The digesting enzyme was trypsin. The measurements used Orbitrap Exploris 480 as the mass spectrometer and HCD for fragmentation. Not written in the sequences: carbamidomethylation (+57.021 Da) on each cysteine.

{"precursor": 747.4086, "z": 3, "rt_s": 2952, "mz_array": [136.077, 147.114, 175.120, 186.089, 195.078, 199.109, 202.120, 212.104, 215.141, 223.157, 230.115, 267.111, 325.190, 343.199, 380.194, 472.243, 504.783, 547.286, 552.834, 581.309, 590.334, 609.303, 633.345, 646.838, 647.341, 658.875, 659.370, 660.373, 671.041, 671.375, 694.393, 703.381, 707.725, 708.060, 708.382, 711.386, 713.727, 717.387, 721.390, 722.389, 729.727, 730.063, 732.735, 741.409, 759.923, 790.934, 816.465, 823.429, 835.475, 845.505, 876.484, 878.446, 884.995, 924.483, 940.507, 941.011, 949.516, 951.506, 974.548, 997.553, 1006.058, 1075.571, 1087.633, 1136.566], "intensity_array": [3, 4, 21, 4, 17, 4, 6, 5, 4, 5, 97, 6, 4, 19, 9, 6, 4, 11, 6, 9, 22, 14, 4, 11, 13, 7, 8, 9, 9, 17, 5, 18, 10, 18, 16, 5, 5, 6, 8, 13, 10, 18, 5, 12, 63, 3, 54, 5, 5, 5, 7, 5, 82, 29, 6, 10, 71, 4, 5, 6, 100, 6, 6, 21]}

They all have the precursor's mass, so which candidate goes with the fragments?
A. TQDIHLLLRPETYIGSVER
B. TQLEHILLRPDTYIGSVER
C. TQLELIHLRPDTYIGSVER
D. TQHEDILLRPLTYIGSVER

The peptide is TQLEHILLRPDTYIGSVER (B).

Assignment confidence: 0.99
Annotation: 136.08 (immonium Y); 175.12 (y1); 202.12 (y3^2); 212.10 (b2-18); 230.12 (b2); 267.11 (EH internal); 325.19 (b3-18); 343.20 (b3); 380.19 (LEH internal); 472.24 (b4); 547.29 (y5); 552.83 (b9^2); 581.31 (a5); 609.30 (b5); 633.35 (y16^3); 646.84 (y11^2); 647.34 (y11^2 iso1); 658.88 (b11^2); 660.37 (y6); 671.04 (y17^3); 671.38 (y17^3 iso1); 694.39 (a6); 703.38 (y12^2); 713.73 (y18^3); 722.39 (b6); 741.41 (prec-18^3); 759.92 (y13^2); 790.93 (b13^2); 816.47 (y14^2); 823.43 (y7); 835.48 (b7); 876.48 (y15-17^2); 885.00 (y15^2); 924.48 (y8); 940.51 (y16-18^2); 941.01 (y16-17^2); 949.52 (y16^2); 997.55 (y17-17^2); 1006.06 (y17^2); 1087.63 (b9-17); 1136.57 (y10)